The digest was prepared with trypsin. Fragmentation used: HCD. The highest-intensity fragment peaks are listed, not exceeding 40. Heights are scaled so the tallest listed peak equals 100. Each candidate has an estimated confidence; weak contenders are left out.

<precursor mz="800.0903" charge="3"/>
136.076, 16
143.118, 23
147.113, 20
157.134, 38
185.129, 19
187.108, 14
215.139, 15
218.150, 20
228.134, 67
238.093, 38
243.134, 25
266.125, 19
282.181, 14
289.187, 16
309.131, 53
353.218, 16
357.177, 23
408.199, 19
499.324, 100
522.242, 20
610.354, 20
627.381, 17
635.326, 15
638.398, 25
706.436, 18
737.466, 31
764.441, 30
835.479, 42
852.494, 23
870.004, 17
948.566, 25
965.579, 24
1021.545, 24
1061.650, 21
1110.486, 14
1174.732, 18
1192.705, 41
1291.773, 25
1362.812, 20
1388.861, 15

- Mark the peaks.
  y1 +K at 147.11, y2 +A at 218.15, y3 +A at 289.19, y5 +PL at 499.32, y6 +Q at 627.38, y7 +H at 764.44, y8 +A at 835.48, y9 +L at 948.57, y10 +L at 1061.65, y11 +I at 1174.73, y13 +TI at 1388.86, y19 2+ at 1021.55, b2 +(carb)-AL at 228.13, b3 +E at 357.18, y6-NH3 at 610.35, int(LA-CO) at 157.13, int(LA) at 185.13, int(TI) at 215.14, int(LE) at 243.13, int(HQ) at 266.13, int(PLA) at 282.18, int(PLAA) at 353.22

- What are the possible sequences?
  (carb)-ALEGC(cam)SPDHTIILLAHQPLAAK, near certain, 99%

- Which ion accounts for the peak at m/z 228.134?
  Ion b2 is the peak at m/z 228.134: the first 2 residues (AL), charge 1+.